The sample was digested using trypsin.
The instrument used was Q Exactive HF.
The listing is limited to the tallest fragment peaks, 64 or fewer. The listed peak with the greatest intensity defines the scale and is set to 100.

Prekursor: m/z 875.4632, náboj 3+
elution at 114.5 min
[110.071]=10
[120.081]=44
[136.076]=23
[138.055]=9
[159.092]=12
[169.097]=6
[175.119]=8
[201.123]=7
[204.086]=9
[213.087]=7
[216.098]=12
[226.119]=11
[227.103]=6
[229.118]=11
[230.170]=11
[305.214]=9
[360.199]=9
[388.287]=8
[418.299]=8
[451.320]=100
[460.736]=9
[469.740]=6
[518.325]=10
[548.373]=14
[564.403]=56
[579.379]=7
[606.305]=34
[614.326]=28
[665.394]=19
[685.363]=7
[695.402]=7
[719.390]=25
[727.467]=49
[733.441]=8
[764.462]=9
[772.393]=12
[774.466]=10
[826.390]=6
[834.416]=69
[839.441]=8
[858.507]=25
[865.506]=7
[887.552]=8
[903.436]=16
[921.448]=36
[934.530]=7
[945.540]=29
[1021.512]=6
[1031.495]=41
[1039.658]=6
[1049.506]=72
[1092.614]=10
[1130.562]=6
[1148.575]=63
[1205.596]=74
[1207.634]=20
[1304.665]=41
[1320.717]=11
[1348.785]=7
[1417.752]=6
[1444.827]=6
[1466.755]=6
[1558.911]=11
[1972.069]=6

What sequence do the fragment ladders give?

The precursor at m/z 875.4632 with charge 3+ has a neutral mass of 2623.368 Da.

Stepping through the y ions from the C-terminus, beginning from water plus a proton (19.018):
y1 451.320: +432.302 = K(+304.21)
y2 564.403: +113.083 = L/I
y3 727.467: +163.064 = Y
y4 858.507: +131.040 = M
y5 945.540: +87.033 = S
y6 1092.614: +147.074 = F
y7 1207.634: +115.020 = D
y8 1320.717: +113.083 = L/I
Last y ion to MH+: 1303.66 = an unread stretch

b series, read from the N-terminus, beginning at a proton (1.007):
b(n) 606.305: +605.298 = a gap that fits D + W, after taking off the terminal +304.21 (order open)
b(n) 719.390: +113.085 = L/I
b(n) 834.416: +115.026 = D
b(n) 921.448: +87.032 = S
b(n) 1049.506: +128.058 = Q
b(n) 1148.575: +99.069 = V
b(n) 1205.596: +57.021 = G
b(n) 1304.665: +99.069 = V
b(n) 1417.752: +113.087 = L/I

So far the sequence reads {605.298}LDSQVGVLDFSMYLK[TMTpro], with masses in place of the unread parts. I and L are not distinguished.

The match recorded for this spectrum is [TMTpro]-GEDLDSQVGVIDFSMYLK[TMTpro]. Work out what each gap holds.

[TMTpro]-GED accounts for the 605.298 gap (calc. 605.298).
Total: 2623.370 Da calculated, 2623.368 Da from the precursor.

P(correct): 0.99
Marked peaks: 451.320 = y1, 564.403 = y2, 727.467 = y3, 858.507 = y4, 945.540 = y5, 1092.614 = y6, 1207.634 = y7, 1320.717 = y8, 606.305 = b3, 719.390 = b4, 834.416 = b5, 921.448 = b6, 1049.506 = b7, 1148.575 = b8, 1205.596 = b9, 1304.665 = b10, 1417.752 = b11, 903.436 = b6-H2O, 1031.495 = b7-H2O, 1130.562 = b8-H2O, 1021.512 = a7, 201.123 = int(DL-CO), 216.098 = int(SQ), 229.118 = int(DL), 120.081 = imm. F, 136.076 = imm. Y, 305.214 = tag ion